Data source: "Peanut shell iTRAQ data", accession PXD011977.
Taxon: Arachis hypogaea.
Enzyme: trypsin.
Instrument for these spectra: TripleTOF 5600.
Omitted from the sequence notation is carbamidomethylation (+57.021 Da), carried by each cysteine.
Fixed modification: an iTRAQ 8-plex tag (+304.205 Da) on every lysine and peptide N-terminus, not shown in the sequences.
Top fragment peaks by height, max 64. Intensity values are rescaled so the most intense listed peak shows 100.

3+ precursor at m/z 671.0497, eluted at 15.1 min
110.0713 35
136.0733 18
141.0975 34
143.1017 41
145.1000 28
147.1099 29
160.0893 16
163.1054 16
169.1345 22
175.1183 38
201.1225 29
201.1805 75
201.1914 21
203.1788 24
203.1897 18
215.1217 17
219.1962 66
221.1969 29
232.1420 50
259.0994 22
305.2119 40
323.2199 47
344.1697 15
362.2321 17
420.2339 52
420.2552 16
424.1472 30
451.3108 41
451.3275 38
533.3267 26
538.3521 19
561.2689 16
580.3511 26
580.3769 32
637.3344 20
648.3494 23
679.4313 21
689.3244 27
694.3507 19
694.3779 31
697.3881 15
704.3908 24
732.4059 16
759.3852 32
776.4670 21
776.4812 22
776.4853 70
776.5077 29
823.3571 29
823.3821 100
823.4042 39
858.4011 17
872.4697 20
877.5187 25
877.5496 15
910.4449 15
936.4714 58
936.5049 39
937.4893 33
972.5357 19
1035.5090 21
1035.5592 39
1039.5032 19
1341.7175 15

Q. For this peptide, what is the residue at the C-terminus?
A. Lysine, i.e. K.

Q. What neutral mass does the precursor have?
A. Computed: 2010.127 Da. Method: (m/z − 1.00728) × 3.

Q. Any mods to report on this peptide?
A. Yes. Modification entry: oxidation on M2.

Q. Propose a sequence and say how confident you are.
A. GM[Oxidation]AGGELVVTPVEK
Confidence: very strong, 99%

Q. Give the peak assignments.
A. 305.21 -> tag ion, 362.23 -> b1+, 451.31 -> y1+, 580.35 -> y2+, 637.33 -> b4+, 679.43 -> y3+, 694.35 -> b5+, 759.39 -> b6-CH4SO+, 776.48 -> y4+, 823.38 -> b6+, 872.47 -> b7-CH4SO+, 877.52 -> y5+, 936.47 -> b7+, 1035.56 -> b8+